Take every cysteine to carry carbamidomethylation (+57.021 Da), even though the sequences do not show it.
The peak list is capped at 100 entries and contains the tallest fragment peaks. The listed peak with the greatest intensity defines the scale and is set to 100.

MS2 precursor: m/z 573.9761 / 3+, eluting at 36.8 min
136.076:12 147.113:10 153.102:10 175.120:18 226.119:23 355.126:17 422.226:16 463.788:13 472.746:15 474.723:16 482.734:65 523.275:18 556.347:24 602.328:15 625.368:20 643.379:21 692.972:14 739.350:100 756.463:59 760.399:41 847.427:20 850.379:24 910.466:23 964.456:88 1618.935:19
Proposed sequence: KTVNLSIPQSETSSTK [fairly high]
Modified residues: none
Molecular formula: C72H126N20O28
Explained intensity: 67%
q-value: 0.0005
Protein's organism: Mus musculus
Ion assignments: y1 147.113, PQ internal 226.119, y4 422.226, y9(2+) 482.734, y5 523.275, b5 556.347, b6-H2O 625.368, b6 643.379, y7 739.350, b7 756.463, y8-NH3 850.379, y9 964.456

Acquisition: In terms of species, the sample is from Mus musculus. The sample: material: soleus muscle fiber sarcoplasm, laser-microdissected; extract: tryptic digest. The enzyme used for digestion was trypsin. Instrument | Q Exactive.